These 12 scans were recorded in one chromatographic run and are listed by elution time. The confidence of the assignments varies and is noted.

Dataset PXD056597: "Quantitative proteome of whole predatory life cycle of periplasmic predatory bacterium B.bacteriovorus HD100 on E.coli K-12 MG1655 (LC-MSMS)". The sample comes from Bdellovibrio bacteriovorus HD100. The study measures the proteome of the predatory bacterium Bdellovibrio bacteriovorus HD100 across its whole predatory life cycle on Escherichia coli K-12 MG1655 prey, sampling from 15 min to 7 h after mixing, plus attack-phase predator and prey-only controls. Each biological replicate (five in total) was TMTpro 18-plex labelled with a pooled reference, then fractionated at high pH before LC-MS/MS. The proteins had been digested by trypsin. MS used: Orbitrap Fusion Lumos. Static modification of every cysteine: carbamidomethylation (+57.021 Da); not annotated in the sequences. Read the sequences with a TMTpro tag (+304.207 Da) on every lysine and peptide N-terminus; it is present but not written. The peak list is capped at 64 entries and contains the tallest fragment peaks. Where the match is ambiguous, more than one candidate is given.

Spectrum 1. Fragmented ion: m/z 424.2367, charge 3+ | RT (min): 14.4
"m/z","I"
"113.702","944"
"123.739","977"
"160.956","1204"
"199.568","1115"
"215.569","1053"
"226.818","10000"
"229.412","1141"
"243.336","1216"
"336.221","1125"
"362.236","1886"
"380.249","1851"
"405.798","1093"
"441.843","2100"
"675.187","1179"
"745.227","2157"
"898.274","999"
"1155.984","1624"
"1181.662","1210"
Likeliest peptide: unknown

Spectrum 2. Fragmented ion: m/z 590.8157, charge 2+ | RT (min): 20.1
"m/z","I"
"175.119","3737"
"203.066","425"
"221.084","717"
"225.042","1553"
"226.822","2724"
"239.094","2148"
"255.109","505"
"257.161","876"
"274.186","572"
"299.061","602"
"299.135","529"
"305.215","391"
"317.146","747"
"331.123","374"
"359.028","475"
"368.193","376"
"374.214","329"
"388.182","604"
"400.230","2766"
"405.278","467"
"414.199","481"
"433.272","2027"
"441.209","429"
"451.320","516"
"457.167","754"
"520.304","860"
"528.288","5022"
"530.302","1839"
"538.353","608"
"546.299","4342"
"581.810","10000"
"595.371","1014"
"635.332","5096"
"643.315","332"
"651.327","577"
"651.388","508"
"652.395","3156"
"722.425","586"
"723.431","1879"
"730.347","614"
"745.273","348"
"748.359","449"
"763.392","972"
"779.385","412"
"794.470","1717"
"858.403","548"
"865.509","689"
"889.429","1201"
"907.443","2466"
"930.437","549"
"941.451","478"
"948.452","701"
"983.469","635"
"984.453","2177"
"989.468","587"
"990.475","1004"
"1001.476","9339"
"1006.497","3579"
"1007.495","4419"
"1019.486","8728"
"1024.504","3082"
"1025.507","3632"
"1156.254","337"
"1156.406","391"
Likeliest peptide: CWGAQVR
Confidence in the match: unlikely, 30%
Assignments: y1 (175.119), y2 (274.186), y5 (530.302), b2 (651.327), b4 (779.385), b5 (907.443), b6 (1006.497), y2-NH3 (257.161), b5-H2O (889.429), b6-NH3 (989.468), p-H2O^2+ (581.810), whole tag (305.215), b6 isotope (1007.495)

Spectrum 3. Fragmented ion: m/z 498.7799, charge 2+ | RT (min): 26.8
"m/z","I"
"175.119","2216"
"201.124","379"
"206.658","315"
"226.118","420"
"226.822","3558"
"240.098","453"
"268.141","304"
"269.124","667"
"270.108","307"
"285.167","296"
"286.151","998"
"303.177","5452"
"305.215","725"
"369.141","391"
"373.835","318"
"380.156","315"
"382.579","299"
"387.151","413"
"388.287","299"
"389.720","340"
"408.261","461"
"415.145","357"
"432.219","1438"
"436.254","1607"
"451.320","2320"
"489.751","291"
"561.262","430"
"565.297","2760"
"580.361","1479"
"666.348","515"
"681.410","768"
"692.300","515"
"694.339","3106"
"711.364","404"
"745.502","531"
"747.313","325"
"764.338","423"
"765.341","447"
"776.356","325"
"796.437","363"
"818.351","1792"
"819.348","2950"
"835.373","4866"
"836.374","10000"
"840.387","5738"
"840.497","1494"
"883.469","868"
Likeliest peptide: no reliable match

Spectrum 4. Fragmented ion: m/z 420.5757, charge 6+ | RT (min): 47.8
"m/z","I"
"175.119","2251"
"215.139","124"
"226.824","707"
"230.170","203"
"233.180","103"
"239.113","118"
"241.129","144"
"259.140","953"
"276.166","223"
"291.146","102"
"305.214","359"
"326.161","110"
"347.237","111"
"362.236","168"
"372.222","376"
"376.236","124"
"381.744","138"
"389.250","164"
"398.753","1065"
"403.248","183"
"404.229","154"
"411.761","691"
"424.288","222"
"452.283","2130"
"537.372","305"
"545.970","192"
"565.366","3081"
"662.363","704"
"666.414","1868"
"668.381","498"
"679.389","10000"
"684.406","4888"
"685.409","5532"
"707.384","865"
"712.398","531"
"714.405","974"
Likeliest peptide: unidentified

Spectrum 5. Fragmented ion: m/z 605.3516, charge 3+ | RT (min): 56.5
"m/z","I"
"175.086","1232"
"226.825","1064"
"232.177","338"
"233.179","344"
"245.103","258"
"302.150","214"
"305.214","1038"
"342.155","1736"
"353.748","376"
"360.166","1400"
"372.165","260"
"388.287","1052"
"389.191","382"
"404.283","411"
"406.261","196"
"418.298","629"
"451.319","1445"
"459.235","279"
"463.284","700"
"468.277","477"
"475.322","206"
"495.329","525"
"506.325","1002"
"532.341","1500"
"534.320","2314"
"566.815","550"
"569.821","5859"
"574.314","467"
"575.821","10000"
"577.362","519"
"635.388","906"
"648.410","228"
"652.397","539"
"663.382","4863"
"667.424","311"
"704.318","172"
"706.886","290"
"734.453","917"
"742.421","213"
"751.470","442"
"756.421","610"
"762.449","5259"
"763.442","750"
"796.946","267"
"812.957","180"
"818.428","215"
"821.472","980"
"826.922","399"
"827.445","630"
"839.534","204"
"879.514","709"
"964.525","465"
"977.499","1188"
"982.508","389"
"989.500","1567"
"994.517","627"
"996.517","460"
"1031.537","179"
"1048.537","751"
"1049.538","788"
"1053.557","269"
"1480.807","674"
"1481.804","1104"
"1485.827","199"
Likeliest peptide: no peptide assigned

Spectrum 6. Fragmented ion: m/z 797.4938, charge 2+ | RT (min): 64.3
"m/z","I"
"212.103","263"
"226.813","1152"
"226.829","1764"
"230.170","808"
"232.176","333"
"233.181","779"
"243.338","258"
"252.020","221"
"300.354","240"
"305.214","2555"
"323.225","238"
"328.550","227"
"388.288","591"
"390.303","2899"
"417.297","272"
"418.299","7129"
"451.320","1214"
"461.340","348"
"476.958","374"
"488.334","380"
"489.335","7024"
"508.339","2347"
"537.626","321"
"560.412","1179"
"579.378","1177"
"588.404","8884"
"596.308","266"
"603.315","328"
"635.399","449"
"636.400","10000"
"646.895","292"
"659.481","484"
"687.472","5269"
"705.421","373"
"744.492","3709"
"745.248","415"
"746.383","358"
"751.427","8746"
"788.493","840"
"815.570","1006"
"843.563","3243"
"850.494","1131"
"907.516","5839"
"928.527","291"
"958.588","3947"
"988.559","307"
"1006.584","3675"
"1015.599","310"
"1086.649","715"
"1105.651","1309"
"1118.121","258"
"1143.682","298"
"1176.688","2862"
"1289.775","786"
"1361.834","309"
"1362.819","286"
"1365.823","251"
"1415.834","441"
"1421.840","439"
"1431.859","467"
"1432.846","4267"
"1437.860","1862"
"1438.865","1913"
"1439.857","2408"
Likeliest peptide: IALDAGLGQK
Confidence in the match: likely, 80%
Assignments: y1 (451.320), y2 (579.378), y3 (636.400), y8 (1105.651), y9 (1176.688), b1 (418.299), b2 (489.335), b7 (958.588), a1 (390.303), a2 (461.340), whole tag (305.214)

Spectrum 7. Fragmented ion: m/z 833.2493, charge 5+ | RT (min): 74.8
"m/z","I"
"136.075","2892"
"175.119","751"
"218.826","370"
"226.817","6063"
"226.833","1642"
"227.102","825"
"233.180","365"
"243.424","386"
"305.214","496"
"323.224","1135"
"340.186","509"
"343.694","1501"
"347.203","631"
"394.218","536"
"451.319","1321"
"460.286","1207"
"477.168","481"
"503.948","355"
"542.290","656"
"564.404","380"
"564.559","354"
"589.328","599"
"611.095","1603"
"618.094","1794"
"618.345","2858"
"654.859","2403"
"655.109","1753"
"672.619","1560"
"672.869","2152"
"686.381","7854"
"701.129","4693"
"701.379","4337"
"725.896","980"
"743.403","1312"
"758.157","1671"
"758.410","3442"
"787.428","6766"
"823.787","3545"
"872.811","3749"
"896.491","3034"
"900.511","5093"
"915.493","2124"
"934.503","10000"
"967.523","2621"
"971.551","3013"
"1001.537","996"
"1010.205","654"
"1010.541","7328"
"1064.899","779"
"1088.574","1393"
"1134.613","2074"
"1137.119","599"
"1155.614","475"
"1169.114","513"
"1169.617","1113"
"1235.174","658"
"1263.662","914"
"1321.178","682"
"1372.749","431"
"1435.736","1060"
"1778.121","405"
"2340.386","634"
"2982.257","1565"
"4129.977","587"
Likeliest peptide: unidentified

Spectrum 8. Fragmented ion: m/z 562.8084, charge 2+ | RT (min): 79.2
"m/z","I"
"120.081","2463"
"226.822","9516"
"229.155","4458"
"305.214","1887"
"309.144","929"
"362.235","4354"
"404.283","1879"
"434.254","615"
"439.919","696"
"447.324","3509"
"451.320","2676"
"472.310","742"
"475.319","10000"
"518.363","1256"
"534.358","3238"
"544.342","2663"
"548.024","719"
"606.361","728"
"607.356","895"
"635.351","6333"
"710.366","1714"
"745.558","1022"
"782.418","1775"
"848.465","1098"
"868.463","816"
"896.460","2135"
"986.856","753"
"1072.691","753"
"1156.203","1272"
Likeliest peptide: VACFNPL
Confidence in the match: likely, 75%
Assignments: y2 (229.155), b1 (404.283), b2 (475.319), b3 (635.351), b4 (782.418), b5 (896.460), a2 (447.324), a3 (607.356), a5 (868.463), F immonium (120.081), whole tag (305.214)

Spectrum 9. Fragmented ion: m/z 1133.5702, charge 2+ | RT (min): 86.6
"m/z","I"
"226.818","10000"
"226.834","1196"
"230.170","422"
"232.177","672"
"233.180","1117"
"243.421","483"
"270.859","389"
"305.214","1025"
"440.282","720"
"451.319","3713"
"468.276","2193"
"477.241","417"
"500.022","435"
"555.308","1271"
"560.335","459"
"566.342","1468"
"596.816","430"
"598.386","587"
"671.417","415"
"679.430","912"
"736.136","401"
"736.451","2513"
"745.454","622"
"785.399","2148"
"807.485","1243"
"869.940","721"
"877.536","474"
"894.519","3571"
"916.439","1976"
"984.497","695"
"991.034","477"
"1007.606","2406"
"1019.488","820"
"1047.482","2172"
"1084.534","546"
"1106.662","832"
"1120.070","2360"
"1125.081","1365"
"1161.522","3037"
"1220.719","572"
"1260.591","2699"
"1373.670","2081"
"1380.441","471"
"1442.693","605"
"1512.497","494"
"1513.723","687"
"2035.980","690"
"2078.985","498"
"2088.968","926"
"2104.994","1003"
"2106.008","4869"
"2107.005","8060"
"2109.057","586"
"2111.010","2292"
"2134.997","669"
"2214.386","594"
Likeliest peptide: no peptide assigned
Seems to contain ions of: YSTEMMNVISAGLDK (2+), giving y1 (451.319), b2 (555.308), y3 (679.430), y4 (736.451), b4 (785.399), y5 (807.485), y6 (894.519), b5 (916.439), y7 (1007.606), b6 (1047.482), b7 (1161.522), y9 (1220.719), b8 (1260.591), b9 (1373.670)

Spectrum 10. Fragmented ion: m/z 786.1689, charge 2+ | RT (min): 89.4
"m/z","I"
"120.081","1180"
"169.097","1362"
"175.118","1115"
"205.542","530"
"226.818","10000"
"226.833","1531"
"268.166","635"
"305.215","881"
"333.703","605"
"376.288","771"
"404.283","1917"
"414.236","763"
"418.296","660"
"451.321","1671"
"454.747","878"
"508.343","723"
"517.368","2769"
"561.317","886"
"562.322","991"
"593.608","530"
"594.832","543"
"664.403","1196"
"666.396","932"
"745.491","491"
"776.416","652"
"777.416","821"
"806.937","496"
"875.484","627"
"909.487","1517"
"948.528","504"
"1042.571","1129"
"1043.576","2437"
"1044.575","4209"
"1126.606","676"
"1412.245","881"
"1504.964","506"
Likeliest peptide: no reliable match

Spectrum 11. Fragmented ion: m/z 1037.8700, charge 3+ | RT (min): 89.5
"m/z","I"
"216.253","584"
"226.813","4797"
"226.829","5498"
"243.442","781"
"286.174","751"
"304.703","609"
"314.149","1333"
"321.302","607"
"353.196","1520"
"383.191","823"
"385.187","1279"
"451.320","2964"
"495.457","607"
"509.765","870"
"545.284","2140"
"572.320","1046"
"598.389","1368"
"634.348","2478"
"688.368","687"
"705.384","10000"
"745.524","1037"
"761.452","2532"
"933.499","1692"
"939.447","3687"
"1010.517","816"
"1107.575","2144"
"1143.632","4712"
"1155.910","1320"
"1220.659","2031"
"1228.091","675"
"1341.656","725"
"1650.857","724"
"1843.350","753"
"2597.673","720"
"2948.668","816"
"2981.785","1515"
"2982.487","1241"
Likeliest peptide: NSQAPFSAITSVDMNTPLGDYFK
Confidence in the match: probable, 90%
Formula: C127[13C]14H217N29[15N]4O43S; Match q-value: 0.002
Assignments: y1 (451.320), y2 (598.389), y3 (761.452), y5 (933.499), y7 (1143.632), y7^2+ (572.320), b3 (634.348), b4 (705.384), b8 (1107.575), b9 (1220.659), int AIT (286.174), int PLGD (383.191)

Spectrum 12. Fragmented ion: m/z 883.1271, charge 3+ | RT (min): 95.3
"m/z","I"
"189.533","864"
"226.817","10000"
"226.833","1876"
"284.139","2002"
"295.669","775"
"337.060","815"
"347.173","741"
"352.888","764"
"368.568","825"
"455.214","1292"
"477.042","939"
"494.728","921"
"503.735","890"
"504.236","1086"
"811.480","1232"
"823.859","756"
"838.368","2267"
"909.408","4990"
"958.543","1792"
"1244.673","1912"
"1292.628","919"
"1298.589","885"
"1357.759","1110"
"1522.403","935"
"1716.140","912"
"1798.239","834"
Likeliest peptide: DESSDAPWVLGDLFANPLLQR
Confidence in the match: possible, 60%
Assignments: y7 (811.480), y8 (958.543), b5 (838.368), b6 (909.408)